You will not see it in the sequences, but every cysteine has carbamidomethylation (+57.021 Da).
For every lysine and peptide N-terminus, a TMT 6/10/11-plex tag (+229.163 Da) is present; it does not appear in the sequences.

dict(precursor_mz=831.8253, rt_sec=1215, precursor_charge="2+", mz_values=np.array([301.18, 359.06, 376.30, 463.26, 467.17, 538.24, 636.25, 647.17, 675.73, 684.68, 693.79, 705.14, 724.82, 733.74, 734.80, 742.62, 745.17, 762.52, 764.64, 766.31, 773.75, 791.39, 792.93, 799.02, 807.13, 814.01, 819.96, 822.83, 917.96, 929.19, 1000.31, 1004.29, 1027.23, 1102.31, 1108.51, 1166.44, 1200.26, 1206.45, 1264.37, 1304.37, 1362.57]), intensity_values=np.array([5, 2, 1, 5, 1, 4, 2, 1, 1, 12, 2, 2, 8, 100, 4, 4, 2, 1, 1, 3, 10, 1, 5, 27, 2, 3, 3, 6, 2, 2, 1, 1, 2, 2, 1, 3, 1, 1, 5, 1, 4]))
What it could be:
#1 APS[Phospho]AS[Phospho]DS[Phospho]DSK	secure
Molecular formula: C53[13C]8H104N13[15N]2O32P3; Calculated mass: 1661.6394 Da; Mass error: -2.0 ppm; Explained intensity: 14%; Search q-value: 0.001; Protein: Hepatoma-derived growth factor-related protein 2 (HDGFL2, Q7Z4V5); Position in protein: 228-237; Protein's organism: Homo sapiens; Precursor neutral mass: 1661.636 Da; Order not fixed by the main ion series: P2-D8, S9-K10
What each peak is: b1 = 301.18, y2 = 463.26, b3-H3PO4 = 467.17, b4-H3PO4 = 538.24, precursor-H2O²⁺ = 822.83, y6-H3PO4 = 929.19, y7-H3PO4 = 1000.31, b8-H3PO4 = 1102.31, y9-H3PO4 = 1264.37, y9 = 1362.57

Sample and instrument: The biological source of the sample is Homo sapiens. Experimental condition: strain: HEK293T; material: cells; extract: phosphopeptide enrichment (Fe-NTA); fraction: 1. Protein digestion was performed with trypsin. For these measurements the instrument was Orbitrap Fusion Lumos and fragmentation was done by CID. Expect fragment mass errors of up to 0.5 m/z.